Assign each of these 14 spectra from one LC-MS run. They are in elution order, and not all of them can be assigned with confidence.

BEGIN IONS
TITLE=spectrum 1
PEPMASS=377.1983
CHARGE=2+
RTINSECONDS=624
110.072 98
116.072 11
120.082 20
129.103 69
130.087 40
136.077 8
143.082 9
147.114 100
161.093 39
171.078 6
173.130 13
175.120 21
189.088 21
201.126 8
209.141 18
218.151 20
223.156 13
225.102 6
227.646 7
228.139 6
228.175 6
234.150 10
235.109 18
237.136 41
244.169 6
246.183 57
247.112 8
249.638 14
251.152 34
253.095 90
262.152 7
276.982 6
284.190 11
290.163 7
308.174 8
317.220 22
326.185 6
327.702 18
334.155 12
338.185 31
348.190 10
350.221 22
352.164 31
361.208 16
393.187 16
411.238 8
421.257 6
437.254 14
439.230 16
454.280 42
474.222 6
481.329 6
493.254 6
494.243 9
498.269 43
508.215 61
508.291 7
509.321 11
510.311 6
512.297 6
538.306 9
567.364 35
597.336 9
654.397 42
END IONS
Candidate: [+27.9949]-GAVHDVK, 0.85 or another sequence or form, 0.15
Molecular formula: C32H52N10O11
Calculated monoisotopic mass: 752.3817 Da
Residues the ladder does not order: G1-A2
Assigned peaks:
110.072  immonium H
129.103  y1-H2O+
130.087  y1-NH3+
147.114  y1+
246.183  y2+
249.638  y4++
290.163  y5-H2O++
308.174  int(AVH)
352.164  int(VHD)
361.208  y3+
393.187  b4+
498.269  y4+
508.215  b5+
597.336  y5+

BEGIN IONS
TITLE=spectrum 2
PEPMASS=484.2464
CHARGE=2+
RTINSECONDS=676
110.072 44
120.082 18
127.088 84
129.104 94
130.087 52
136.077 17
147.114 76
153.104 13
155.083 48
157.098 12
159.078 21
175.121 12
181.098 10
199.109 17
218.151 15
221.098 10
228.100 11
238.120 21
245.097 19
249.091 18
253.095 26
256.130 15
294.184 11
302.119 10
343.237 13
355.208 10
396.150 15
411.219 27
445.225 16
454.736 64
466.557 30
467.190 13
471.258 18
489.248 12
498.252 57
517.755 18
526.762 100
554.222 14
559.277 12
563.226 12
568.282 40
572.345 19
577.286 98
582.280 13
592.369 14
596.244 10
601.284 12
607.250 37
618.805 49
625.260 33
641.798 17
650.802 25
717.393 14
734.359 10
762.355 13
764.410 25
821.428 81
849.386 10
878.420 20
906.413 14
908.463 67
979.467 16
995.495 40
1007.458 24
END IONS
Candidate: ET[+27.9949]HASAPVK, 0.60 or [+27.9949]-ETHASAPVK, 0.15 or another sequence or form, 0.25
The doubt is over which residue is modified.
Assigned peaks, assuming the first:
110.072  immonium H
129.104  y1-H2O+
130.087  y1-NH3+
147.114  y1+
238.120  int(SAP-H2O)
256.130  int(SAP)
343.237  y3+
355.208  y7++
396.150  b3+
411.219  y8-NH3++
467.190  b4+
554.222  b5+
572.345  y6+
607.250  b6-H2O+
625.260  b6+
821.428  y8-NH3+

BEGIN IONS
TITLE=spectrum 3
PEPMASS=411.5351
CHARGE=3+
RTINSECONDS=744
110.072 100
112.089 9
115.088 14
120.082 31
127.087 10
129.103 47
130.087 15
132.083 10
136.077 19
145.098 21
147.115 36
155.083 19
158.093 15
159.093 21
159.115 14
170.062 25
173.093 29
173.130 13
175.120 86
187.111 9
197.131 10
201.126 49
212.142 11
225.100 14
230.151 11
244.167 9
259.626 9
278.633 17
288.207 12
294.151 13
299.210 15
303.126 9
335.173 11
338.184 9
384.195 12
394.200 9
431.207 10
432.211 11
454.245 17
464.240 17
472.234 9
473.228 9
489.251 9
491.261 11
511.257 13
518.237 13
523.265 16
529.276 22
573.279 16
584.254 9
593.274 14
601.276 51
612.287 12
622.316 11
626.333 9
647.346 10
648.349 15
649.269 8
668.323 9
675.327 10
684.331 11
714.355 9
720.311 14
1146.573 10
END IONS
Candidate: WREELSHM[+15.9949]K picked at isotope +1, 0.99
Molecular formula: C53H82N16O16S
Calculated monoisotopic mass: 1230.5815 Da
Residues the ladder does not order: R2-E3
Assigned peaks:
110.072  immonium H
112.089  immonium R-NH3
129.103  y1-H2O+
130.087  y1-NH3+
147.115  y1+
159.093  immonium W
230.151  y2-CH4SO+
259.626  y4++
294.151  y2+
338.184  int(LSH)
431.207  y3+
454.245  y4-CH4SO+
472.234  b3+
491.261  y8-CH4SO++
518.237  y4+
523.265  y8++
573.279  a4+
584.254  b4-NH3+
601.276  b4+
714.355  b5+

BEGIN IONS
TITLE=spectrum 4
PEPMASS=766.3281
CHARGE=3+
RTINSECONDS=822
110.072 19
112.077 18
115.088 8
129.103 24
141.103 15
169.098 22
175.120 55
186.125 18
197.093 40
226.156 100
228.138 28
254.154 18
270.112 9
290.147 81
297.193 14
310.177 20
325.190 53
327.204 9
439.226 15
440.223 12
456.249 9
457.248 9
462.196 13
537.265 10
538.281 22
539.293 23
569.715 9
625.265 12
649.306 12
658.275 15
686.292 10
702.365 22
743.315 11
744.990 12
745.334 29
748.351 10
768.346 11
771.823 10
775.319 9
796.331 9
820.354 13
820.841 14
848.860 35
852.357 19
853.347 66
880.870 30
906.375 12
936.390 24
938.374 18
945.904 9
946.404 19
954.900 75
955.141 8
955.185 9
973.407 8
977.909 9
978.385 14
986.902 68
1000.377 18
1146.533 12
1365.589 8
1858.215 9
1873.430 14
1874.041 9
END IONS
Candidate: [+27.9949]-APKPDGPGGGPGGSHM[+15.9949]GGNYGDDR, 0.75 or APK[+27.9949]PDGPGGGPGGSHM[+15.9949]GGNYGDDR, 0.05 or another sequence or form, 0.20
The doubt is over which residue is modified.
Assigned peaks, assuming the first:
110.072  immonium H
169.098  a2+
175.120  y1+
197.093  b2+
226.156  int(PK)
270.112  int(PDG)
290.147  y2+
297.193  a3+
325.190  b3+
462.196  y4+
537.265  b5+
625.265  y5+
649.306  b15++
658.275  y21+++
743.315  y16-CH4SO++
748.351  b8+
775.319  y16++
796.331  y7+
820.354  y18-CH4SO++
848.860  y19-CH4SO++
852.357  y18++
853.347  y8+
880.870  y19++
906.375  y20-CH4SO++
936.390  y9-CH4SO+
938.374  y20++
954.900  y21-CH4SO++
977.909  y21-H2O++
978.385  y21-NH3++
986.902  y21++
1000.377  y9+

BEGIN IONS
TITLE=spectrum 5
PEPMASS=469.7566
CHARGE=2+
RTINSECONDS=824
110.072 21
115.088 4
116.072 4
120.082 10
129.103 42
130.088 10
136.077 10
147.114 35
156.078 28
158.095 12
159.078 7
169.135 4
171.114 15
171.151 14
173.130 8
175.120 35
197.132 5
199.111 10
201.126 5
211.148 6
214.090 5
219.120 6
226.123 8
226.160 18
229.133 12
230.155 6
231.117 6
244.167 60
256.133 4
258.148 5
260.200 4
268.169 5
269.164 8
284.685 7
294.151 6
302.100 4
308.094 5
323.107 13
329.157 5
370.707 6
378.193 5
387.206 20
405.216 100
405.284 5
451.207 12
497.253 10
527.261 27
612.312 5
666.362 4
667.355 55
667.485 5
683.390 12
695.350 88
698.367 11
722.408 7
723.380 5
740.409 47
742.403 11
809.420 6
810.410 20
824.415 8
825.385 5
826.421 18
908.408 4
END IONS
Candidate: [+27.9949]-GLGDRPAPK, 0.75 or another sequence or form, 0.25
Assigned peaks:
129.103  y1-H2O+
130.088  y1-NH3+
147.114  y1+
171.114  a2+
199.111  b2+
244.167  y2+
256.133  b3+
284.685  y5++
329.157  int(GDR)
370.707  y7++
527.261  b5+
666.362  y6-NH3+
667.355  a7+
683.390  y6+
695.350  b7+
722.408  y7-H2O+
723.380  y7-NH3+
740.409  y7+

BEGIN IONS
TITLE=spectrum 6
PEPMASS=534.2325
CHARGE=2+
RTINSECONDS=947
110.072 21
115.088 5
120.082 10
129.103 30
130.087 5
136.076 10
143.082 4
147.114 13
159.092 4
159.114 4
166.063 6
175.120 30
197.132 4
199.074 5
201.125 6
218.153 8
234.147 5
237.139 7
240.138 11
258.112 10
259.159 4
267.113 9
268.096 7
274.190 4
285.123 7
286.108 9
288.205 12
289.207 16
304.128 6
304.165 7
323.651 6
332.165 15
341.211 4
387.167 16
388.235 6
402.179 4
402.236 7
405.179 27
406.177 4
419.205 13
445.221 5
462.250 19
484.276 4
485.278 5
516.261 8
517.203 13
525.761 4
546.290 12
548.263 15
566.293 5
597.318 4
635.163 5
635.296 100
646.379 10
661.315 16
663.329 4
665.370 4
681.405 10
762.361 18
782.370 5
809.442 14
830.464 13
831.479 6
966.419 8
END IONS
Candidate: TD[-18.0106]SFSC[+57.0215]NVR, 0.65 or TDS[-18.0106]FSC[+57.0215]NVR, 0.15 or T[-18.0106]DSFSC[+57.0215]NVR, 0.10
The doubt is over which residue is modified.
Assigned peaks, assuming the first:
120.082  immonium F
175.120  y1+
199.074  b2+
258.112  a3+
268.096  b3-H2O+
274.190  y2+
286.108  b3+
388.235  y3+
548.263  y4+
635.296  y5+
782.370  y6+
966.419  y8+

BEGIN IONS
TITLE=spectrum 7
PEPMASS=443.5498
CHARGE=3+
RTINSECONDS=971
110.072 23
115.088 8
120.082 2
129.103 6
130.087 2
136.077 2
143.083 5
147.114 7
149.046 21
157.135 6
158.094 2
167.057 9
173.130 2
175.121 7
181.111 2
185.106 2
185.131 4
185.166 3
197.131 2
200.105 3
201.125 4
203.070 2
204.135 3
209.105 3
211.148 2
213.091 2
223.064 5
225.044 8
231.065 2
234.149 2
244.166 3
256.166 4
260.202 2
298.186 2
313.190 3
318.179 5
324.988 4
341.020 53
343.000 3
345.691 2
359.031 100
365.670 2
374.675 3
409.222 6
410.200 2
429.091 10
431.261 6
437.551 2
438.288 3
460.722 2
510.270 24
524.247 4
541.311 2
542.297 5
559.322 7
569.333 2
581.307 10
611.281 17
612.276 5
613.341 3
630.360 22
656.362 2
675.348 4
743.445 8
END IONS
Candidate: [+27.9949]-RLPDAHSDYAR, 0.80 or another sequence or form, 0.20
Assigned peaks:
110.072  immonium H
136.077  immonium Y
158.094  y1-NH3+
175.121  y1+
185.106  b1+
298.186  b2+
365.670  y6-H2O++
374.675  y6++
409.222  y3+
410.200  y7++
437.551  parent-H2O+++
460.722  b8++
510.270  b4+
524.247  y4+
581.307  b5+
611.281  y5+

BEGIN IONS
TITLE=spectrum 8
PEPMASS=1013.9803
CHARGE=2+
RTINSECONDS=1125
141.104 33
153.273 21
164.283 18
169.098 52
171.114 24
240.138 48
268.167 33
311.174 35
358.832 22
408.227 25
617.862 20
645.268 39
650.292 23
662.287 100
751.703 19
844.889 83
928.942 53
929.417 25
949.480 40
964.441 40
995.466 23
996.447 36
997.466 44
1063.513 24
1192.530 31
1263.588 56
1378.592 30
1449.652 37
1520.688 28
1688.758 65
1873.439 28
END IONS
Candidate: VAPAPAAADAEVE[+57.0215]QTDAESK, 0.50 or VAPAPAAADAEVEQTD[+57.0215]AESK, 0.10 or VAPAPAAADAEVEQTDAE[+57.0215]SK, 0.10 or another sequence or form, 0.30
The doubt is over which residue is modified.
Assigned peaks, assuming the first:
141.104  int(AP-CO)
169.098  int(AP)
171.114  b2+
268.167  b3+
311.174  int(APAA)
408.227  int(PAPAA)
650.292  y6+
844.889  y16++
928.942  y18++
964.441  y19++
1063.513  y9+
1192.530  y10+
1263.588  y11+
1378.592  y12+
1449.652  y13+
1520.688  y14+
1688.758  y16+

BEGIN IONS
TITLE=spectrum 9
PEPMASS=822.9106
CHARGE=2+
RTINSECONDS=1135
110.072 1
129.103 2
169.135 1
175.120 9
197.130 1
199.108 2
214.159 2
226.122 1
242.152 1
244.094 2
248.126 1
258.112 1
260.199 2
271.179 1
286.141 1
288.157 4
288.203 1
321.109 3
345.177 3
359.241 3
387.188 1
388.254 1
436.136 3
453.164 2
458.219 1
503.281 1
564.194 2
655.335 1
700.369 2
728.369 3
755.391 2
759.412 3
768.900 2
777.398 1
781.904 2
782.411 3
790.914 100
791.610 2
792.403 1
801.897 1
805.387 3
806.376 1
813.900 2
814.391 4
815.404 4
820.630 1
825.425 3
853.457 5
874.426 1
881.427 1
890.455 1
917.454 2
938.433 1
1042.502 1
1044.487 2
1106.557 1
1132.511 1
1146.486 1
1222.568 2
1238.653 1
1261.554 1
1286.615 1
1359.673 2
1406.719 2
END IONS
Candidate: [+27.9949]-SIGTANRPM[+15.9949]GAGEALR, 0.85 or another sequence or form, 0.15
Molecular formula: C66H113N23O24S
Calculated monoisotopic mass: 1643.8050 Da
Residues the ladder does not order: S1-G3, N6-R7, M9-E13
Assigned peaks:
175.120  y1+
271.179  y2-NH3+
286.141  b3+
288.203  y2+
359.241  y3+
387.188  b4+
458.219  b5+
728.369  b7+
790.914  parent-CH4SO++
813.900  parent-H2O++
814.391  parent-NH3++
825.425  b8+
853.457  y9-CH4SO+
917.454  y9+
1359.673  y13+

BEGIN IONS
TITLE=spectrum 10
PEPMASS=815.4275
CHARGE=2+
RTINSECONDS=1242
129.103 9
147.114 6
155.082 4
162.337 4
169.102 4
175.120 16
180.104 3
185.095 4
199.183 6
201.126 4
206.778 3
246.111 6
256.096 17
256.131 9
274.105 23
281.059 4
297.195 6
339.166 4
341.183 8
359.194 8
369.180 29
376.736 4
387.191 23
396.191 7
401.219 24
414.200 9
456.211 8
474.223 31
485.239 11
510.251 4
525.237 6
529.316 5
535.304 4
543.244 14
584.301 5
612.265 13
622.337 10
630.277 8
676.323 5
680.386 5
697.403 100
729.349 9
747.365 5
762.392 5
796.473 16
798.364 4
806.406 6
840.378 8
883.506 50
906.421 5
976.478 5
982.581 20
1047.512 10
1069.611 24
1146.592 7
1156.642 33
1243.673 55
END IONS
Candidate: [+27.9949]-TGSISSSVSVPAKPER, 0.75 or TGS[+27.9949]ISSSVSVPAKPER, 0.10 or another sequence or form, 0.15
The doubt is over which residue is modified.
Assigned peaks, assuming the first:
175.120  y1+
201.126  int(SI)
246.111  a3+
256.096  b3-H2O+
274.105  b3+
297.195  int(PAK)
359.194  a4+
369.180  b4-H2O+
387.191  b4+
401.219  y3+
456.211  b5-H2O+
474.223  b5+
529.316  y4+
535.304  y10++
543.244  b6-H2O+
622.337  y12++
630.277  b7-H2O+
680.386  y6-NH3+
697.403  y6+
729.349  b8-H2O+
747.365  b8+
796.473  y7+
883.506  y8+
982.581  y9+
1069.611  y10+
1156.642  y11+
1243.673  y12+

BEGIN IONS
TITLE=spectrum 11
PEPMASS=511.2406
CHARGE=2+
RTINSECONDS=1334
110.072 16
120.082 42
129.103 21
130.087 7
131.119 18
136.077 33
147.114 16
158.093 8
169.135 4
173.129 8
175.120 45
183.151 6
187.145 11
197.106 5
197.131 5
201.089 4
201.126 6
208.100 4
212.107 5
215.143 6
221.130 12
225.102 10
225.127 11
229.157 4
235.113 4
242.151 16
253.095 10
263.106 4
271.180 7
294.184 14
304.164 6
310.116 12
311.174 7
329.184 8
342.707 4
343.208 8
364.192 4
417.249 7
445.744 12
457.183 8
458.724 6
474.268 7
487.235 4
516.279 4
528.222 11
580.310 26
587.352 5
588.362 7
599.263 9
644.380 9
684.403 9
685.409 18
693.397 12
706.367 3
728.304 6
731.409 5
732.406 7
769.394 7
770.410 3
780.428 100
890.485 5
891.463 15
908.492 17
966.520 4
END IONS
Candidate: [+27.9949]-SHGFAAEFK, 0.75 or S[+27.9949]HGFAAEFK, 0.10
The doubt is over which residue is modified.
Assigned peaks, assuming the first:
110.072  immonium H
120.082  immonium F
129.103  y1-H2O+
130.087  y1-NH3+
147.114  y1+
225.102  a2+
253.095  b2+
294.184  y2+
310.116  b3+
457.183  b4+
528.222  b5+
599.263  b6+
728.304  b7+
769.394  y7+

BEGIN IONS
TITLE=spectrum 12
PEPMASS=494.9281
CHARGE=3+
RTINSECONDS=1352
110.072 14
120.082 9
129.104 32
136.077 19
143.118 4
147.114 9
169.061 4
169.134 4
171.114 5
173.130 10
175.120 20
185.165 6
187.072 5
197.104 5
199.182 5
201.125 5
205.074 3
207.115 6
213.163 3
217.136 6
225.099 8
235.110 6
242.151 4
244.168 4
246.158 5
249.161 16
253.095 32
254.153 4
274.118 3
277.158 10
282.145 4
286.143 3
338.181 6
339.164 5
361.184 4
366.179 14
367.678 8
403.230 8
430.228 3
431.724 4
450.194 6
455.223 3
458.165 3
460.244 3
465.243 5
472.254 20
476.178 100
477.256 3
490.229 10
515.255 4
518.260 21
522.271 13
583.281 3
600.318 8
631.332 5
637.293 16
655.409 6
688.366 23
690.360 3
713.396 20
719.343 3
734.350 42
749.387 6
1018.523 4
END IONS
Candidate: [+27.9949]-SHLVGVKPFEADR, 0.70 or S[+27.9949]HLVGVKPFEADR, 0.15 or another sequence or form, 0.15
The doubt is over which residue is modified.
Assigned peaks, assuming the first:
110.072  immonium H
120.082  immonium F
175.120  y1+
225.099  a2+
253.095  b2+
338.181  a3+
361.184  y3+
366.179  b3+
367.678  y6++
431.724  y7++
465.243  b4+
472.254  y8-H2O++
490.229  y4+
522.271  b5+
637.293  y5+
734.350  y6+
1018.523  y9+

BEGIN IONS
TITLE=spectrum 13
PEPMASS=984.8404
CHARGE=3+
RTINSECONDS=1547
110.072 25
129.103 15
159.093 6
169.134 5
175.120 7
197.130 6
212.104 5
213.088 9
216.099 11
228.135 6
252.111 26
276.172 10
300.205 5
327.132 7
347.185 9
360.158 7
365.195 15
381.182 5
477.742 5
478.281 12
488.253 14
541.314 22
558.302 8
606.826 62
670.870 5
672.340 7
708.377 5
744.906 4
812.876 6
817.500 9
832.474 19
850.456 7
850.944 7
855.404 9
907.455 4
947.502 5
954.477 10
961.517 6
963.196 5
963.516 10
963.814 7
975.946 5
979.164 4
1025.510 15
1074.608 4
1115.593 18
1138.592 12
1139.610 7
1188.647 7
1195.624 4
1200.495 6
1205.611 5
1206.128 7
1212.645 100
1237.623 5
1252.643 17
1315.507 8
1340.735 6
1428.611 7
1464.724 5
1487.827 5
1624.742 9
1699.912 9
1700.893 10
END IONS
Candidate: HNLITEM[+15.9949]VALNPDFKPPADYKPPATR picked at isotope +1, 0.99
Molecular formula: C133H207N35O39S
Calculated monoisotopic mass: 2950.5011 Da
Residues the ladder does not order: H1-N2, T5-E6, P12-D13, P17-A18, Y20-K21, P22-A24
Assigned peaks:
110.072  immonium H
175.120  y1+
212.104  int(NP)
213.088  int(PD)
228.135  int(NL)
252.111  b2+
276.172  y2+
327.132  int(NPD)
347.185  b3-H2O+
360.158  int(PDF)
365.195  b3+
381.182  int(PPAD)
477.742  b8++
478.281  b4+
488.253  int(PDFK)
541.314  y5+
558.302  y10++
606.826  y11++
670.870  y12++
672.340  int(PPADYK)
708.377  b6+
832.474  y7+
850.456  y15++
855.404  b7+
947.502  y8+
954.477  b8+
961.517  b9-CH4SO+
1025.510  b9+
1074.608  b10-CH4SO+
1115.593  y10+
1138.592  b10+
1188.647  b11-CH4SO+
1195.624  y11-NH3+
1206.128  b21++
1212.645  y11+
1237.623  y22++
1252.643  b11+
1340.735  y12+
1464.724  b13+

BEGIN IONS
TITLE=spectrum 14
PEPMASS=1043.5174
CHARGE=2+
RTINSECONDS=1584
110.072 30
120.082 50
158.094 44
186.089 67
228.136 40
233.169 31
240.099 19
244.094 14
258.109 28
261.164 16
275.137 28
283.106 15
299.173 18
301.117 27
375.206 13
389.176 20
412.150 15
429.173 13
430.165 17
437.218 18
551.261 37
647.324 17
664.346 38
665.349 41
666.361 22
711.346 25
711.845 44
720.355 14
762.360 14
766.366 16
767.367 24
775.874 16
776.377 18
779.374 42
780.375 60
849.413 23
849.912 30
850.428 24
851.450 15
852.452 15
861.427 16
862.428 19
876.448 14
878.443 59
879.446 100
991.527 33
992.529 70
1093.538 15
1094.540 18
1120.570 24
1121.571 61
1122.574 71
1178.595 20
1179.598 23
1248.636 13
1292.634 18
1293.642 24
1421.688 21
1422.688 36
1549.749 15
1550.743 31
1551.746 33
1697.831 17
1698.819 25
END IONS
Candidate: unassigned

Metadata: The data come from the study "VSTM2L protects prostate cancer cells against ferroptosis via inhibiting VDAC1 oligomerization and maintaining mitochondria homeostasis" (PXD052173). This one is from Homo sapiens. The study asks how VSTM2L regulates ferroptosis in prostate cancer cells through VDAC1. Flag-tagged VDAC1 or VSTM2L was immunoprecipitated from overexpressing LNCaP cells and co-precipitated proteins were identified by mass spectrometry. The sample: strain: LNCaP; material: cells; health: prostate cancer; genotype: overexpression of Flag-VDAC1; treatment: anti-Flag pull-down of VDAC1; extract: anti-Flag immunoprecipitate, gel bands. Protease for the digest: trypsin. The instrument was Q Exactive HF, and the fragmentation method was HCD.